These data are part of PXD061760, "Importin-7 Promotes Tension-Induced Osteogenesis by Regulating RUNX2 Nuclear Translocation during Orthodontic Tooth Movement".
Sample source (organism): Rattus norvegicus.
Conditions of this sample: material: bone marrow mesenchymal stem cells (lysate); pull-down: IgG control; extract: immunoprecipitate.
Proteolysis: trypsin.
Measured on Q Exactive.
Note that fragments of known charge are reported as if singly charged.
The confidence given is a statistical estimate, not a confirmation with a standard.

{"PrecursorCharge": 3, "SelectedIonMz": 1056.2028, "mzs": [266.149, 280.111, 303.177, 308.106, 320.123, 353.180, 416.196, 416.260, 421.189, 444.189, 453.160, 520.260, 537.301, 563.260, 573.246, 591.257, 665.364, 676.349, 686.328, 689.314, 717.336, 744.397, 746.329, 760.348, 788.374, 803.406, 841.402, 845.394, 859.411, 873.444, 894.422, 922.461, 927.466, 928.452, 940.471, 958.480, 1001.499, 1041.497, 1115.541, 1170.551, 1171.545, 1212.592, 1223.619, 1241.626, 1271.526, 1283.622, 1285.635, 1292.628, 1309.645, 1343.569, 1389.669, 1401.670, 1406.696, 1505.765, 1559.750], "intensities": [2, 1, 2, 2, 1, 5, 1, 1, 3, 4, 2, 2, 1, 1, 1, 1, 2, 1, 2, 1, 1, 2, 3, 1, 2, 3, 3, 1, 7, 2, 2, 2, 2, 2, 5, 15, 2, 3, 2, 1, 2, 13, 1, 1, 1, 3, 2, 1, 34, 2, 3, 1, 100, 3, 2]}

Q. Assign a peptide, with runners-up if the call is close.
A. VLGGSSSEAAVPSVC(cam)FLVPPPNQEAQEAVAR (confidence 0.99)

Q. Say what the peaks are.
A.
mz,ion
280.111,int(C(cam)F-CO)
308.106,int(C(cam)F)
416.260,y4
421.189,int(C(cam)FL)
444.189,int(PSVC(cam))
520.260,int(VC(cam)FL)
591.257,int(PSVC(cam)F)
717.336,b8
744.397,y7
788.374,b9
841.402,b10-H2O
859.411,b10
873.444,y8
940.471,b11-H2O
958.480,b11
1001.499,y9
1115.541,y10
1212.592,y11
1223.619,b14-H2O
1241.626,b14
1292.628,y12-NH3
1309.645,y12
1389.669,y13-NH3
1401.670,b15
1406.696,y13
1505.765,y14

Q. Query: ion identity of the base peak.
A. Peak at m/z 1406.696, assigned y13: the last 13 residues (PPPNQEAQEAVAR), charge 1+.

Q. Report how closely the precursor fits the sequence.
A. m/z (calc) = 1056.1994; error = +3.2 ppm.